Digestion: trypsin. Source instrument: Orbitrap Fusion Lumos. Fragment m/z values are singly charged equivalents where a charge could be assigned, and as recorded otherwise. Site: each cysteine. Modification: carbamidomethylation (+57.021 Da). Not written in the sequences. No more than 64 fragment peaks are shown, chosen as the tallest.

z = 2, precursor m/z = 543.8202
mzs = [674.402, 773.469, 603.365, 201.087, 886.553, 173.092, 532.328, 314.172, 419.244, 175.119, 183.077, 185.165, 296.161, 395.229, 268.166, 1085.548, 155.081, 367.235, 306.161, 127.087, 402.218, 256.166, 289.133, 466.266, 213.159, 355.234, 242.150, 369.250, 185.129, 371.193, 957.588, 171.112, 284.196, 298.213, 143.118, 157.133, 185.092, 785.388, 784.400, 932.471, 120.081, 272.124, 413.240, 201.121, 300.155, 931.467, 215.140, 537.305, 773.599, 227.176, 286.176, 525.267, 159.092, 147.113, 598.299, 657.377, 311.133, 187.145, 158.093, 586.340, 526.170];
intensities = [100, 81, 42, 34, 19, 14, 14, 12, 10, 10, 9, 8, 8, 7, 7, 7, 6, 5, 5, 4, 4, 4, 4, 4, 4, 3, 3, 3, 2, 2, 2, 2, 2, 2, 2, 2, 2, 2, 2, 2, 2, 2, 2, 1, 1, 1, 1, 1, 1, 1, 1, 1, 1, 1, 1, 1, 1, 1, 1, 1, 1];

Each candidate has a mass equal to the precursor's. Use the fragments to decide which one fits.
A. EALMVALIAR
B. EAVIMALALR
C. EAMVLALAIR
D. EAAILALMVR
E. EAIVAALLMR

EAIVAALLMR, option E.

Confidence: 99%
Identified fragments: 143.118 = internal VA-CO, 157.133 = internal AI-CO, 158.093 = y1-NH3+, 171.112 = internal VA, 173.092 = a2+, 175.119 = y1+, 183.077 = b2-H2O+, 185.129 = internal AI, 185.165 = internal IV-CO, 201.087 = b2+, 213.159 = internal IV, 227.176 = internal LL, 242.150 = internal VAA, 256.166 = internal AAL, 284.196 = internal AIV, 286.176 = a3+, 289.133 = y2-NH3+, 296.161 = b3-H2O+, 298.213 = internal ALL, 306.161 = y2+, 314.172 = b3+, 355.234 = internal AIVA, 369.250 = internal AALL, 395.229 = b4-H2O+, 402.218 = y3-NH3+, 413.240 = b4+, 419.244 = y3+, 466.266 = b5-H2O+, 532.328 = y4+, 537.305 = b6-H2O+, 586.340 = y5-NH3+, 603.365 = y5+, 657.377 = y6-NH3+, 674.402 = y6+, 773.469 = y7+, 886.553 = y8+, 957.588 = y9+